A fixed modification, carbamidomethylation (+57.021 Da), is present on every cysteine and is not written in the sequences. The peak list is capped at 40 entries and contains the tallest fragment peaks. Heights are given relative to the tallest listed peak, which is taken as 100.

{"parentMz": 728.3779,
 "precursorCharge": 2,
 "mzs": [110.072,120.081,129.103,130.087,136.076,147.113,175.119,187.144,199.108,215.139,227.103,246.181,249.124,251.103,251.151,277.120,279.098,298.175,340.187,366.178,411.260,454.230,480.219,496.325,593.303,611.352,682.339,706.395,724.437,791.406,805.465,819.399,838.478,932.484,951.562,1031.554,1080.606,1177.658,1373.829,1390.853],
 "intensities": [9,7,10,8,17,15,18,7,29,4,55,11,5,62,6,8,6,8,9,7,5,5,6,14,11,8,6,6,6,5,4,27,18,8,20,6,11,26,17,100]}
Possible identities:
1. DYPEINIDHIVK (confidence 0.99)
PTMs: none
Chemical formula: C66H102N16O21
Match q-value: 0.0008
Observed mass: 1454.741 Da
Residues whose order the peaks leave open: D1-Y2, H9-I10
Annotated peaks:
- 147.11: y1
- 246.18: y2
- 496.33: y4
- 611.35: y5
- 724.44: y6
- 838.48: y7
- 951.56: y8
- 1080.61: y9
- 1177.66: y10
- 279.10: b2
- 129.10: y1-H2O
- 130.09: y1-NH3
- 251.10: a2
- 340.19: PEI internal
- 366.18: IDH internal
- 454.23: PEIN internal
- 480.22: NIDH internal
- 682.34: PEINID internal
- 110.07: Imm-H
- 136.08: Imm-Y

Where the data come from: Species in the dataset: Spodoptera frugiperda and Trichoplusia ni. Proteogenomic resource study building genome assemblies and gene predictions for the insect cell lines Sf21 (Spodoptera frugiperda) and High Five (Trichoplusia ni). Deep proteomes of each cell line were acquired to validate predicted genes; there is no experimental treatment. Recorded for this sample: strain: Sf21; material: cells; extract: tryptic peptides, high pH reversed-phase prefractionated; method: MaxQuant Andromeda peak list, HCD FTMS. Digested with trypsin. Fragment peaks have been charge-reduced to 1+ wherever their charge could be determined.